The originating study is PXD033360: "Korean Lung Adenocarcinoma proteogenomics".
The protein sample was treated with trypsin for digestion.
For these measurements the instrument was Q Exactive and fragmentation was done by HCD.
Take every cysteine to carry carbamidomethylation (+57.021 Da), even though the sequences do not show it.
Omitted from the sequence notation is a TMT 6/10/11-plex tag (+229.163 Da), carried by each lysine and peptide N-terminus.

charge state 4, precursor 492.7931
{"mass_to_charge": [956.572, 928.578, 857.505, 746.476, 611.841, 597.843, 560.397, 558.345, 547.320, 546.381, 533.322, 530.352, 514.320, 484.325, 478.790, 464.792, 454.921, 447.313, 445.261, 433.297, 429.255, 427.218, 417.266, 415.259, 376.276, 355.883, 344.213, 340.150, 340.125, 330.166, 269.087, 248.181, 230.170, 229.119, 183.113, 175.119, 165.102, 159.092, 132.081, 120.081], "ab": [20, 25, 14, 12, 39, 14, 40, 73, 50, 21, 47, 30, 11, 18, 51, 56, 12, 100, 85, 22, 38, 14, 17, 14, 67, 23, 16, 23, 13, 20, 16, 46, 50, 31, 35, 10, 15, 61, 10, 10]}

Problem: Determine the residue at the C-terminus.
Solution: K, that is, lysine.

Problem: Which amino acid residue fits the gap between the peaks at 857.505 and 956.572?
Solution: The distance between the peaks is 99.067, which fits the residue mass of valine (V), 99.068.

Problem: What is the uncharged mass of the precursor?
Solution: 1967.143 Da, the result of (m/z minus 1.00728) times 4.

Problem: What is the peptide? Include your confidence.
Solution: TRLEQVHEWLAK - 99%

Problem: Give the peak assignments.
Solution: 159.092 [imm(W)]; 230.170 [intact tag]; 376.276 [y1]; 429.255 [b5^2]; 447.313 [y2]; 478.790 [b6^2]; 547.320 [b7^2]; 560.397 [y3]; 611.841 [b8^2]; 746.476 [y4]; 857.505 [b5]; 928.578 [a6]; 956.572 [b6]